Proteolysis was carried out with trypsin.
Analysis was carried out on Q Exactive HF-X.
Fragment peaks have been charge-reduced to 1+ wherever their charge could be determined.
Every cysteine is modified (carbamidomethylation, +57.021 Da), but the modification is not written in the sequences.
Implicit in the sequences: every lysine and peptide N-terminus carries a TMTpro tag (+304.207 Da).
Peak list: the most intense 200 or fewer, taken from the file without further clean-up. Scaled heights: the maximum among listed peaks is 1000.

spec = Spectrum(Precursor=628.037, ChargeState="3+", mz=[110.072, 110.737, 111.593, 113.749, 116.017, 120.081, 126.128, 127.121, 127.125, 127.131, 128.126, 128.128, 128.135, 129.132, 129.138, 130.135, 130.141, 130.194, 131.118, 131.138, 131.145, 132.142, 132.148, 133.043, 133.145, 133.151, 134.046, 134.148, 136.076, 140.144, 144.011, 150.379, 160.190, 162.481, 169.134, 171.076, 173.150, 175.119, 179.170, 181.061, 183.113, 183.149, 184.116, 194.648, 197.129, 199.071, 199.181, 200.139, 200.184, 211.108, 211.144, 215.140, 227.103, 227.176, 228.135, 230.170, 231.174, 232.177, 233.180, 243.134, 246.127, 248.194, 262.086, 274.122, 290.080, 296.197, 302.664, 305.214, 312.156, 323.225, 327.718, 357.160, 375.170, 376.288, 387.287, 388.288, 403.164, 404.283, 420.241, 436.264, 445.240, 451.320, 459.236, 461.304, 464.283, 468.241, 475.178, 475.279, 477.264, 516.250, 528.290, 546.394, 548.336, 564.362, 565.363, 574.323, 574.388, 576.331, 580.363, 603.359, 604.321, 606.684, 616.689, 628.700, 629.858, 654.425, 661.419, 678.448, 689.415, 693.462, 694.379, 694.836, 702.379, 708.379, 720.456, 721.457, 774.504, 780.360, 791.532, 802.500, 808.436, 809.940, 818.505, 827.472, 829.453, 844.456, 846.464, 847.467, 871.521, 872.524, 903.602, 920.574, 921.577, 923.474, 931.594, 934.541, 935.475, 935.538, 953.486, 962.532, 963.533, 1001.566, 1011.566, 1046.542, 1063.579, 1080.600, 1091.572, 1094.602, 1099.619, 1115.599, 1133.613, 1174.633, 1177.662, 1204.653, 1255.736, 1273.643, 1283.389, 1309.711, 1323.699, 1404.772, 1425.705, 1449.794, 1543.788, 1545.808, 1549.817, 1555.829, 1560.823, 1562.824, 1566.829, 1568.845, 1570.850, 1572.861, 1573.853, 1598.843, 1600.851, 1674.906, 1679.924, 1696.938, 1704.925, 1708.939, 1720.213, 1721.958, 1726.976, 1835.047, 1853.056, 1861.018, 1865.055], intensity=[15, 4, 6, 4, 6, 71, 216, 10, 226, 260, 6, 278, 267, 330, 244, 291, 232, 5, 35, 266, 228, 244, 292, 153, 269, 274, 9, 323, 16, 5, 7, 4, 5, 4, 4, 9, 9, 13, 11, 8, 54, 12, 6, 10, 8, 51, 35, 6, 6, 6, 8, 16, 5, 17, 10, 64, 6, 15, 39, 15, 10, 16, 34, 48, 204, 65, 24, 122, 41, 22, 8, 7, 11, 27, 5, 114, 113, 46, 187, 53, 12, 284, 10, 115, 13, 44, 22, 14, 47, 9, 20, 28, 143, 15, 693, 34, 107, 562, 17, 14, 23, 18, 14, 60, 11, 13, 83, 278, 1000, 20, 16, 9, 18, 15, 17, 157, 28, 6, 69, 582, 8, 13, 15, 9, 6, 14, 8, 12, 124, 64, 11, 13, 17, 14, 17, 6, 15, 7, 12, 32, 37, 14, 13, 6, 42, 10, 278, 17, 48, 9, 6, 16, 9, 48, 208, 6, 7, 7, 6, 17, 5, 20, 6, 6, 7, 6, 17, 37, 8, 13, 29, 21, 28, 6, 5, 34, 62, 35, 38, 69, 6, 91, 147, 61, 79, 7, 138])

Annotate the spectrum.
reporter	126.128
reporter	127.121
reporter	127.125
reporter	127.131
reporter	128.126
reporter	128.128
reporter	128.135
reporter	129.132
reporter	129.138
reporter	130.135
reporter	130.141
reporter	131.138
reporter	131.145
reporter	132.142
reporter	132.148
Imm-C(cam)	133.043
reporter	133.145
reporter	133.151
Imm-C(cam) isotope	134.046
reporter	134.148
internal IL-CO	199.181
internal IN-CO	200.139
internal IL-CO isotope	200.184
internal EL-CO	215.140
internal IL	227.176
internal IN	228.135
internal EL	243.134
internal LC-CO	246.127
internal CE-CO	262.086
internal LC	274.122
internal CE	290.080
tag ion	305.214
internal LCE	403.164
b1	420.241
y8+++	436.264
y1	451.320
b2	477.264
internal ILCE	516.250
a3	548.336
y2	565.363
b3	576.331
y3-NH3	661.419
y3	678.448
b4	689.415
y4-NH3	774.504
y4	791.532
b5	802.500
y5	920.574
a6	934.541
a6 isotope	935.538
b6	962.532
b6 isotope	963.533
y6-NH3	1063.579
y6	1080.600
b7	1091.572
b8	1204.653

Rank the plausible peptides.
DGVILCELINK (confident, 99%)